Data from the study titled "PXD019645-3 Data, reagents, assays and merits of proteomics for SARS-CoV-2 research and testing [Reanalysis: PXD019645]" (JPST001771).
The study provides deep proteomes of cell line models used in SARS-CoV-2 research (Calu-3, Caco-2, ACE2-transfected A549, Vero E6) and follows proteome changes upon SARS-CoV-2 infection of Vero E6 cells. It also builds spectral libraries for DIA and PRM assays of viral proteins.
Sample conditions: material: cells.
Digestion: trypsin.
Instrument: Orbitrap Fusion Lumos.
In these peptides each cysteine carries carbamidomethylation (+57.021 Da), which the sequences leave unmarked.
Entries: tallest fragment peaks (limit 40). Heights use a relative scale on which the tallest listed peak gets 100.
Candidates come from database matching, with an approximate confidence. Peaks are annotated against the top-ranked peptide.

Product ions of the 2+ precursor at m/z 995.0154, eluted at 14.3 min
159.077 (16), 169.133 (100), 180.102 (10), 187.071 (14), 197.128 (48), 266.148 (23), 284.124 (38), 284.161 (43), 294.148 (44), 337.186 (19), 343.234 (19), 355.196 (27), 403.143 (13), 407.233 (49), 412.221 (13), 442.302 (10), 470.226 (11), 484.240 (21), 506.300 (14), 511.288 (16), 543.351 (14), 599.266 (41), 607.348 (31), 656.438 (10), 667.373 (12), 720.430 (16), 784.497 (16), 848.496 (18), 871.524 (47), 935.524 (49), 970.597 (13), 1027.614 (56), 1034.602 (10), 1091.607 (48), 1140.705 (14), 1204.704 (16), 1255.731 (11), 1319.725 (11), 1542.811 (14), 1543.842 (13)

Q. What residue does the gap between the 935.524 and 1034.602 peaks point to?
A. It works out to 99.078, which fits valine (V) (residue mass 99.068).

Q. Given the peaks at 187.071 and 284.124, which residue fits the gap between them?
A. Gap 97.053: proline (P), residue mass 97.053.

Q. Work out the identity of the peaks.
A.
a2 159.077
b2 187.071
int(PVS-H2O) 266.148
b3 284.124
int(PVS) 284.161
y2 294.148
y3-CH4SO 343.234
int(PVSA) 355.196
int(SAED) 403.143
y3 407.233
y4-CH4SO 442.302
b5 470.226
int(PVSAE) 484.240
y4 506.300
y5-CH4SO 543.351
int(PVSAED) 599.266
y5 607.348
y6-CH4SO 656.438
y6 720.430
y8-CH4SO 784.497
y8 848.496
y9-CH4SO 871.524
y9 935.524
y10-CH4SO 970.597
y11-CH4SO 1027.614
y10 1034.602
y11 1091.607
y12-CH4SO 1140.705
y12 1204.704
y13-CH4SO 1255.731
y13 1319.725

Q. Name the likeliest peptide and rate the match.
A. GEPVSAEDLGVSGALTVLM[Oxidation]K (confidence 0.99)

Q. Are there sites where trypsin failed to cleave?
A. Missed sites: 0.

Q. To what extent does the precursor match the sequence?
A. Error in ppm: +1.3 (calculated m/z 995.0141).

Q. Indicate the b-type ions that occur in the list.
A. b2, b3 and b5.

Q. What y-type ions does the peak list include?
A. y2, y3, y4, y5, y6, y8, y9, y10, y11, y12 and y13.